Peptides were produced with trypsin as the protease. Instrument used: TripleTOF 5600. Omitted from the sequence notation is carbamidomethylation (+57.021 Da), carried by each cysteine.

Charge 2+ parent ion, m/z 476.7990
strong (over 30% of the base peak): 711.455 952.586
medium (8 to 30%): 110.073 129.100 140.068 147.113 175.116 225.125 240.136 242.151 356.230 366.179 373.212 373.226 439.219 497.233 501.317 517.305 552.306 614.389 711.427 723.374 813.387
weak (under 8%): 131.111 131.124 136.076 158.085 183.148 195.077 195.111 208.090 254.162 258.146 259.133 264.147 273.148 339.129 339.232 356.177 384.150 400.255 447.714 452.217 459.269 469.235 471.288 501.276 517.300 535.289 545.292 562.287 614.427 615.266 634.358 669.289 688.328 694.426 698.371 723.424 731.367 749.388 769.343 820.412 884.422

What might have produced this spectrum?
LQPLKPTR, confident, 99%

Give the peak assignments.
175.116 is y1, 225.125 is b2-17, 242.151 is b2, 258.146 is y2-18, 259.133 is y2-17, 339.232 is b6^2, 356.230 is y6^2, 373.226 is y3, 501.317 is y4, 614.389 is y5, 694.426 is y6-17, 711.455 is y6, 952.586 is p

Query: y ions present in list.
y1, y3, y4, y5 and y6.

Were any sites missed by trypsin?
No missed cleavages.